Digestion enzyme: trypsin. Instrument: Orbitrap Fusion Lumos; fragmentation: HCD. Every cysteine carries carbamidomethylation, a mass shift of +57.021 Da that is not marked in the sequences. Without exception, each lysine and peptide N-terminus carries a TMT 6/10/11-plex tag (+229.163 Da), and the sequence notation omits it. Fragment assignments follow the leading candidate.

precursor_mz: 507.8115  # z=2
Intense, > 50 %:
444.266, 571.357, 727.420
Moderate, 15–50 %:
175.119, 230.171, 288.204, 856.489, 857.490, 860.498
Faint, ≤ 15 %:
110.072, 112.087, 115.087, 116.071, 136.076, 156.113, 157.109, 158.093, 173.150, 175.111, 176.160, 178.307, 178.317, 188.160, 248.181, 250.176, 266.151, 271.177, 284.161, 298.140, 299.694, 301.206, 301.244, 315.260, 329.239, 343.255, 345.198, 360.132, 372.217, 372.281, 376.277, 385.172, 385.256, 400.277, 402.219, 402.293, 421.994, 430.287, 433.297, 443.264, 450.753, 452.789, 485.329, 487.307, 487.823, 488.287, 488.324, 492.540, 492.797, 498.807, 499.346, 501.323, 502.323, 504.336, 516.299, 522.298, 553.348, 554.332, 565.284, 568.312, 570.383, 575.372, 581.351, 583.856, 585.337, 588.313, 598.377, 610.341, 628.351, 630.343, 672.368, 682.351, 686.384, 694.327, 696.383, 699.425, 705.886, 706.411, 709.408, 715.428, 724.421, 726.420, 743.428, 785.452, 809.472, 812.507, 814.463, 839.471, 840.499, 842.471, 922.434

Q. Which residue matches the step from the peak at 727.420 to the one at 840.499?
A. The difference is 113.079, which corresponds to leucine or isoleucine (L/I), residue mass 113.084.

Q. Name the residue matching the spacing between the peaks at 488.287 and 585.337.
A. With a residue mass of 97.053, proline (P) matches the gap of 97.050.

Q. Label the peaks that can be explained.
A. [(175.119, "y1"), (288.204, "y2"), (488.287, "y4"), (585.337, "y5"), (672.368, "y6"), (343.255, "b1"), (430.287, "b2"), (598.377, "b4"), (727.420, "b5"), (840.499, "b6"), (157.109, "y1-H2O"), (158.093, "y1-NH3"), (271.177, "y2-NH3"), (568.312, "y5-NH3"), (709.408, "b5-H2O"), (315.260, "a1"), (402.293, "a2"), (499.346, "a3"), (570.383, "a4"), (699.425, "a5"), (812.507, "a6"), (498.807, "precursor-H2O++"), (298.140, "int PAE"), (385.172, "int SPAE"), (112.087, "imm R-NH3"), (230.171, "intact tag")]

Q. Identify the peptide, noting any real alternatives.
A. {"LSPAELR": 0.90}